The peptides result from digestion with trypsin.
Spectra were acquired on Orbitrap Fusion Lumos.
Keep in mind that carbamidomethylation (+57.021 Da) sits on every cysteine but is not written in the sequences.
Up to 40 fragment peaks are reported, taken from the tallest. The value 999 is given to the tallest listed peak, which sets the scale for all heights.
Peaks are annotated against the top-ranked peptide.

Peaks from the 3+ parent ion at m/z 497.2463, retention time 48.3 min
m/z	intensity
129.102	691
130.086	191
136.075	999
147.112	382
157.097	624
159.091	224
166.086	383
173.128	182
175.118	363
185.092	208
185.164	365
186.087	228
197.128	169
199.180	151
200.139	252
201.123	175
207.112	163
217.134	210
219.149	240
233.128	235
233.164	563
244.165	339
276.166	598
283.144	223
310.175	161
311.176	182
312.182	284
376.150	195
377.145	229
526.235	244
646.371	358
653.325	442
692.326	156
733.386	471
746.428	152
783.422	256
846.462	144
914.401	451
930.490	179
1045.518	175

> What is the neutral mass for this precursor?
It comes to 1488.717 Da, via (m/z − 1.00728) × 3.

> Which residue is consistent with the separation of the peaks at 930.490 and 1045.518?
The gap equals 115.028 and corresponds to aspartate (D), which has a residue mass of 115.027.

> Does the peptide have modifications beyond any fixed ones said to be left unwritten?
No modification to report.

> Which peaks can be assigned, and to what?
175.12 [y1 +R], 646.37 [y5], 783.42 [y6 +H], 930.49 [y7 +F], 1045.52 [y8 +D], 653.33 [y10 2+ +PY], 185.09 [b2 +SP], 157.10 [a2], 376.15 [internal PYD], 136.08 [Imm-Y]

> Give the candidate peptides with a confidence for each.
SPPYDFHMLNLR
Certainty: 99%
Also possible: none close

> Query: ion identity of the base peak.
Ion Imm-Y is the peak at m/z 136.075: the immonium ion of tyrosine.

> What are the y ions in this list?
y1, y5, y6, y7, y8 and y10.

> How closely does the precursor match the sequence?
The calculated m/z equals 497.2467; accordingly, the error equals -0.9 ppm.

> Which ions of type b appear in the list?
b2.